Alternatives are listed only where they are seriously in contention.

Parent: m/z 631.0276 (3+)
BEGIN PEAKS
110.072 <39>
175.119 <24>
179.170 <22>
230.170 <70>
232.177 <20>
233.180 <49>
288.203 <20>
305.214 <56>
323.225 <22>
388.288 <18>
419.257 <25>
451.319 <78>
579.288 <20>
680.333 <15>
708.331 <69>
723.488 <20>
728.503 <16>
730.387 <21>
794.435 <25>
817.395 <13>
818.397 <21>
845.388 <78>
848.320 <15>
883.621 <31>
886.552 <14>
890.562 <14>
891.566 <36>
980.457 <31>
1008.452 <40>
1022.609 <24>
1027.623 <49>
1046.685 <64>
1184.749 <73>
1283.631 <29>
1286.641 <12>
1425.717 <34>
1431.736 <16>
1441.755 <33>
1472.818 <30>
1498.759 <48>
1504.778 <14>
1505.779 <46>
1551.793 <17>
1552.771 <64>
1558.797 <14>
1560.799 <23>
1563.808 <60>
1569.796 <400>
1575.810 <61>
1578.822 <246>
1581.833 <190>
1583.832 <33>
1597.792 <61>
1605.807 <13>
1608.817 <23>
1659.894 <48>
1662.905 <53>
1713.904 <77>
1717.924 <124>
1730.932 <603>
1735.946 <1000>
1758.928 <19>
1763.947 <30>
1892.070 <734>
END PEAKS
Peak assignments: y1 = 451.319 | y2 = 883.621 | y3 = 1046.685 | y6 = 1472.818 | b1 = 419.257 | b2 = 579.288 | b3 = 708.331 | b4 = 845.388 | b5 = 1008.452 | a3 = 680.333 | a4 = 817.395 | a5 = 980.457 | immonium H = 110.072 | whole tag = 305.214
Top candidate: (+304.21)-NC(+57.02)EHYK(+304.21)K(+304.21) (very likely, 90%)
Formula: C65[13C]21H138N16[15N]6O22S
Calculated mass: 1890.0603 Da
Error: +0.3 ppm
Intensity explained: 11%
Bonds covered: 6 of 6
Source protein: Serum albumin B-like (LOC112542815, A0A9F5J8J5)
Location: 142-148
Protein's organism: Python bivittatus
Neutral mass: 1890.061 Da
Stretches of unproven order: none

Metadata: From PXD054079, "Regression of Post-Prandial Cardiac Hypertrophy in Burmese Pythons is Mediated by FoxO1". Material from Python bivittatus was analysed. Sample details: material: heart ventricle tissue; mixed: pooled feeding timepoints (TMT multiplex). Digestion of the proteins employed trypsin. Acquisition was done on Q Exactive HF-X. Fragment m/z values are singly charged equivalents where a charge could be assigned, and as recorded otherwise.